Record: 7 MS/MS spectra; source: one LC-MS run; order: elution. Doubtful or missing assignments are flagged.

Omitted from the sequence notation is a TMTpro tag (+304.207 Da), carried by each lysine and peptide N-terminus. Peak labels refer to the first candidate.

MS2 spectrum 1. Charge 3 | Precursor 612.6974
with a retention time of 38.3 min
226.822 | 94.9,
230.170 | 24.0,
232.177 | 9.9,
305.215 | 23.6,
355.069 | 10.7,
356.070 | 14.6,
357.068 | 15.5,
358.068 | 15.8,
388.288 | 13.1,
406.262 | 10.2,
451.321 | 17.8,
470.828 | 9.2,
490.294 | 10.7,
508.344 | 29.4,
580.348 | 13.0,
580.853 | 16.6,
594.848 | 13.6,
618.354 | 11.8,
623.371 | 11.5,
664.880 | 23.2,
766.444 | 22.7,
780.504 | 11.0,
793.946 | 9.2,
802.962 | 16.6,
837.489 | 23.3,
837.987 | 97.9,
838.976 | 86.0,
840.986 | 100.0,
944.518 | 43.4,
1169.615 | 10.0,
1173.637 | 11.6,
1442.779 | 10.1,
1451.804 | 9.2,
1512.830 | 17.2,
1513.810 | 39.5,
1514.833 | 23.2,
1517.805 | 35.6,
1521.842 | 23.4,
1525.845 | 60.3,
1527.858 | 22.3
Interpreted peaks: 305.22: intact tag; 451.32: y1+; 490.29: b2+; 508.34: y2+; 618.35: b3+; 623.37: y3+; 664.88: b6++
Peptide matches:
* GQQYKDGK: 90%

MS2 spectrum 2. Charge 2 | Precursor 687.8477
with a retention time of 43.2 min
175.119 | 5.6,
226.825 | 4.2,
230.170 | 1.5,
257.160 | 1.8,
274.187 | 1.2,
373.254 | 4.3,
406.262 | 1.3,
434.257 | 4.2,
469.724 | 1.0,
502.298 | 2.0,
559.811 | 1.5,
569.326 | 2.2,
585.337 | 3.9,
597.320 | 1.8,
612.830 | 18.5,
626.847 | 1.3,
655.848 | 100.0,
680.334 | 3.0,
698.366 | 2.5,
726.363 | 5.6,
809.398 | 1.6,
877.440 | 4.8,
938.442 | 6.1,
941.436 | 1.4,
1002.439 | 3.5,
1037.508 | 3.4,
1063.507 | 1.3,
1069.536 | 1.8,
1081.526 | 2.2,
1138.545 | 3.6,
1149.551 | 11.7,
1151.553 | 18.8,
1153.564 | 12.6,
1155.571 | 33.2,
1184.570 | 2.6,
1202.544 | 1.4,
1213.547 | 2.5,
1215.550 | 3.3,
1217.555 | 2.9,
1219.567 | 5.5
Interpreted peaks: 175.12: y1+; 257.16: y2-NH3+; 274.19: y2+; 373.25: y3+; 406.26: a1+; 434.26: b1+; 502.30: y4+; 569.33: a2+; 585.34: y5-CH4SO+; 597.32: b2+; 655.85: precursor-CH4SO++; 698.37: a3+; 726.36: b3+; 809.40: b4-CH4SO+; 877.44: y7-CH4SO+; 938.44: b5-CH4SO+; 941.44: y7+; 1002.44: b5+; 1037.51: b6-CH4SO+
Peptide matches:
* EYEM(+15.99)EVVR: 90%

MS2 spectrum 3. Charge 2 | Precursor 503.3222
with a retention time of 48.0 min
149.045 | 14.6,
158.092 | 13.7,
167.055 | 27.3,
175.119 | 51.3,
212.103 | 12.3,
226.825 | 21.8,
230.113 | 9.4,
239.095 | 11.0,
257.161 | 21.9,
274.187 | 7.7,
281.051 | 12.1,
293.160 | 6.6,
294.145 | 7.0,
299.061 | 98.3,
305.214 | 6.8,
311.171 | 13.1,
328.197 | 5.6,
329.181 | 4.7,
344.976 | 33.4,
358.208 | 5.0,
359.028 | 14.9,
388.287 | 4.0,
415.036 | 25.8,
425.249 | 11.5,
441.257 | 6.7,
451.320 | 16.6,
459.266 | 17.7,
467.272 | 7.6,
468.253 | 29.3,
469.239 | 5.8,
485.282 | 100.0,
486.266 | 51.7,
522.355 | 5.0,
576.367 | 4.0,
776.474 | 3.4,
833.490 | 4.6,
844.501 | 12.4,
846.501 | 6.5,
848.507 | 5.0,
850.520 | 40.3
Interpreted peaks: nothing assigned
Peptide matches: unknown

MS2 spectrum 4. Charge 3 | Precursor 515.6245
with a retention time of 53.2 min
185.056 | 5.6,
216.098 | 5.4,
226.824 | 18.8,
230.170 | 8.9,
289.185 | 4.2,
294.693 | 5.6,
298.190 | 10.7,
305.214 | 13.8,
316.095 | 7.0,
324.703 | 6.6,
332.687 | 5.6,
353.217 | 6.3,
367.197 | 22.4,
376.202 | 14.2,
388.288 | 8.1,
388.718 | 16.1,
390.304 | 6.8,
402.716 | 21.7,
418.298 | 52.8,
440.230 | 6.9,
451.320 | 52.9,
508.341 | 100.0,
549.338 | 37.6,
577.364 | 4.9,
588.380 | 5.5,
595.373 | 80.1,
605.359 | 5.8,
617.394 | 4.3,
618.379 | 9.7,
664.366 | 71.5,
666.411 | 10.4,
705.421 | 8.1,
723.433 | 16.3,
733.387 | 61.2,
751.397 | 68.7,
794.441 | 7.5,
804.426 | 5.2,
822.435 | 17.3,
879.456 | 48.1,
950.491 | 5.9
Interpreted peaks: 216.10: int SAG; 289.19: y3-H2O++; 298.19: y3++; 305.21: intact tag; 324.70: y4-H2O++; 353.22: y5-H2O++; 390.30: a1+; 418.30: b1+; 451.32: y1+; 508.34: y2+; 549.34: b2+; 577.36: y3-H2O+; 595.37: y3+; 664.37: b3+; 666.41: y4+; 705.42: y5-H2O+; 723.43: y5+; 733.39: b4-H2O+; 751.40: b4+; 794.44: a5+; 804.43: b5-H2O+; 822.44: b5+; 879.46: b6+; 950.49: b7+
Peptide matches:
* LMDSAGASGK: 99%

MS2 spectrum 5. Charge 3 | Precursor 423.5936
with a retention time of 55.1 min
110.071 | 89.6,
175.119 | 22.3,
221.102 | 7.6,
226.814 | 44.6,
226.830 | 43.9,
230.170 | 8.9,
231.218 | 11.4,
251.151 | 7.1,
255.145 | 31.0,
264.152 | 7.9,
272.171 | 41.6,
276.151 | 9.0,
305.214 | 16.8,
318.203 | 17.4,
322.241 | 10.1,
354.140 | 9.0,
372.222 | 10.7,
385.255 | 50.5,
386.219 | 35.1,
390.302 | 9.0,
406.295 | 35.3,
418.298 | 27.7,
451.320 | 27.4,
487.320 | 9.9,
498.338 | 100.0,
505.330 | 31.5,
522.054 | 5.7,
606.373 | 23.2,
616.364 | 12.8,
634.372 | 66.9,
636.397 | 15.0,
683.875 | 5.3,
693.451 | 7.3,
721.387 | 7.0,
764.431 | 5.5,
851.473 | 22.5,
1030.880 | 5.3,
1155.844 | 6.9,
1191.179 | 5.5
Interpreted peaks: 110.07: imm. H; 175.12: y1+; 251.15: int HL; 255.15: y2-NH3+; 272.17: y2+; 305.21: intact tag; 318.20: y5++; 354.14: int SEH; 385.26: y3+; 386.22: b4++; 390.30: a1+; 418.30: b1+; 487.32: b2-H2O+; 498.34: y4+; 505.33: b2+; 606.37: a3+; 616.36: b3-H2O+; 634.37: b3+; 851.47: y7+
Peptide matches:
* ISEHLLPR: 99%

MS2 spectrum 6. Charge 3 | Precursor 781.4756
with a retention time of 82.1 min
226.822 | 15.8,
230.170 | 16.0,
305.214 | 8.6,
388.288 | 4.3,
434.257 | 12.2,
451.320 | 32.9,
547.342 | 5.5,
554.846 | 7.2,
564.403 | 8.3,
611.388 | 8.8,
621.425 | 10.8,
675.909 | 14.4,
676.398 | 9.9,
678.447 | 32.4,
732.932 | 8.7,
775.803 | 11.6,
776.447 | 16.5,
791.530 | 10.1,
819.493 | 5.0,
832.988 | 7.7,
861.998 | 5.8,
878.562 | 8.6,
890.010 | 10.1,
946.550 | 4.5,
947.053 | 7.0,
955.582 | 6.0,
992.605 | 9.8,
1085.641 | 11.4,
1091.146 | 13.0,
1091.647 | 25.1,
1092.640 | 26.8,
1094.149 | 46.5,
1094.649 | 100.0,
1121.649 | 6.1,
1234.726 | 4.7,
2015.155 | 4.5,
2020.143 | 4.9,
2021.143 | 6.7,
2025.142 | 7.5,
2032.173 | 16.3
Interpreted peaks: 305.21: intact tag; 434.26: b1+; 451.32: y1+; 547.34: b2+; 554.85: b4++; 564.40: y2+; 611.39: b5++; 621.43: y3+; 675.91: b6++; 678.45: y4+; 732.93: b7++; 775.80: precursor-NH3+++; 776.45: b8++; 791.53: y5+; 832.99: b9++; 878.56: y6+; 890.01: b11++; 946.55: b12++; 947.05: b12++ 13C; 992.61: y7+; 1121.65: y8+; 1234.73: y9+
Peptide matches:
* ELEKLENSLGGIK: 99%

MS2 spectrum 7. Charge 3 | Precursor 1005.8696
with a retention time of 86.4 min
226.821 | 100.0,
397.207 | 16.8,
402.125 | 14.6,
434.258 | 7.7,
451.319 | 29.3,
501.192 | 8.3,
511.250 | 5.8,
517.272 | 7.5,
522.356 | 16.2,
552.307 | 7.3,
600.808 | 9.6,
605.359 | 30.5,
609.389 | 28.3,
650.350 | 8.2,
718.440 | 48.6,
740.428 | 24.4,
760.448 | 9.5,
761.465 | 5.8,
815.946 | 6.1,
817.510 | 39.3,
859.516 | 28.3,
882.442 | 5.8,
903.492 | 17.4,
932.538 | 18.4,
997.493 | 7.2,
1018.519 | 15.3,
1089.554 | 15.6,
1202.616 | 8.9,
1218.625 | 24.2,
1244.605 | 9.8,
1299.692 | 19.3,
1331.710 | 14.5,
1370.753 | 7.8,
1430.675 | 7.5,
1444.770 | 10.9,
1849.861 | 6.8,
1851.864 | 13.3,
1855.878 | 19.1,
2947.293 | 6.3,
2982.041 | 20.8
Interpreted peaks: 397.21: int PLAD; 402.13: int DNGD; 451.32: y1+; 522.36: y2+; 605.36: b3+; 609.39: y3+; 650.35: y9++; 718.44: b4+; 740.43: y4+; 817.51: b5+; 903.49: y5+; 932.54: b6+; 1018.52: y6+; 1089.55: y7+; 1218.63: b9+; 1299.69: y9+; 1331.71: b10+
Peptide matches:
* NSVLVDNGDLIQGSPLADYMSAK: 99%

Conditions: Enzymatic digestion was performed using trypsin. Recorded on Orbitrap Fusion Lumos.